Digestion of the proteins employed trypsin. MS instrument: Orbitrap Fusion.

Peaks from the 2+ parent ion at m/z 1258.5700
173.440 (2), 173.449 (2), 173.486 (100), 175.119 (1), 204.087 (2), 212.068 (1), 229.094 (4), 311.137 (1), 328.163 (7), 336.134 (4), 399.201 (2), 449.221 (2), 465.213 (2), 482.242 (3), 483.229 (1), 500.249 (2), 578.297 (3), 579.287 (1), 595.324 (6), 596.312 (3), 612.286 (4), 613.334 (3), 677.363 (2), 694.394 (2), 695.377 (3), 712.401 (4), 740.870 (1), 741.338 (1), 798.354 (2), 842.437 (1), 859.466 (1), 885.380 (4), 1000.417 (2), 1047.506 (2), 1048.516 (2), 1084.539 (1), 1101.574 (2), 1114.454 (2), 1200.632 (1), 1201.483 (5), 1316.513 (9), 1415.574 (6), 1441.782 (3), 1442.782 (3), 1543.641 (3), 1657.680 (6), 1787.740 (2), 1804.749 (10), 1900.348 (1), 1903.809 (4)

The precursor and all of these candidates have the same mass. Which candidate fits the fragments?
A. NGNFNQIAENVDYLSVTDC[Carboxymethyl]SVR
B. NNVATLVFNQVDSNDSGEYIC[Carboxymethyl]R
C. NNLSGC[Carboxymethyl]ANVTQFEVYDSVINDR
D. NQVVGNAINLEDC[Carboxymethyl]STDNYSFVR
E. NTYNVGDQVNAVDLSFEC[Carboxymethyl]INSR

Chosen: B (NNVATLVFNQVDSNDSGEYIC[Carboxymethyl]R). Compare the matched b and y ions: 1 for A, 24 for B, 2 for C, 1 for D and 1 for E.

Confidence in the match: secure, 99%
Identified fragments: {"1804.749": "y15", "1316.513": "y11", "328.163": "b3", "1657.680": "y14", "1415.574": "y12", "595.324": "b6-H2O", "1201.483": "y10", "229.094": "b2", "885.380": "y7", "336.134": "y2", "1903.809": "y16", "712.401": "b7", "612.286": "y4", "596.312": "b6-NH3", "613.334": "b6", "695.377": "b7-NH3", "1543.641": "y13", "482.242": "b5-H2O", "399.201": "b4", "798.354": "y6", "1000.417": "y8", "694.394": "b7-H2O", "449.221": "y3", "1114.454": "y9", "1101.574": "b10", "1787.740": "y15-NH3", "500.249": "b5", "483.229": "b5-NH3", "859.466": "b8", "175.119": "y1", "212.068": "b2-NH3", "842.437": "b8-NH3", "311.137": "b3-NH3", "1084.539": "b10-NH3", "1200.632": "b11"}